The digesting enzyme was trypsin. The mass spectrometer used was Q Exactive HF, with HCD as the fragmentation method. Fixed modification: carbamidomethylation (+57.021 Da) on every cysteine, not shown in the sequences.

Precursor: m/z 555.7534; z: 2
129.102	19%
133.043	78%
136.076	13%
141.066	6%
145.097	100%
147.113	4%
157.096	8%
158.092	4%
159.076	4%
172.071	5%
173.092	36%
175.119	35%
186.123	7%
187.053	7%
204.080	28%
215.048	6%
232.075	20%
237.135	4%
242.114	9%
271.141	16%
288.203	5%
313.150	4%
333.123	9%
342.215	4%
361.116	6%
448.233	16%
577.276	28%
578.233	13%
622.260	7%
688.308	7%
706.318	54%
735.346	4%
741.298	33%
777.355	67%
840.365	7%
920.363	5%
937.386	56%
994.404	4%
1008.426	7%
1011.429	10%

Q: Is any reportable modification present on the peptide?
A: No.

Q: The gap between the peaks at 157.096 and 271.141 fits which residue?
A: The gap amounts to 114.045; the matching residue is asparagine (N) at residue mass 114.043.

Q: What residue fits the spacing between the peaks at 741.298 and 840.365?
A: The residue matching the gap of 99.067 is valine (V), residue mass 99.068.

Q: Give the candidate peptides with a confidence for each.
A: VGNVYCQDR
Conf.: 99%

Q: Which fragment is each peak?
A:
133.043,immonium C(cam)
937.386,y7-NH3
175.119,y1
741.298,y5
129.102,a2
271.141,b3
578.233,y4
136.076,immonium Y
1011.429,y8
157.096,b2
840.365,y6
158.092,y1-NH3
994.404,y8-NH3

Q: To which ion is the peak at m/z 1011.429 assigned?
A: That's y8 at m/z 1011.429, in other words the last 8 residues (GNVYCQDR), charge 1+.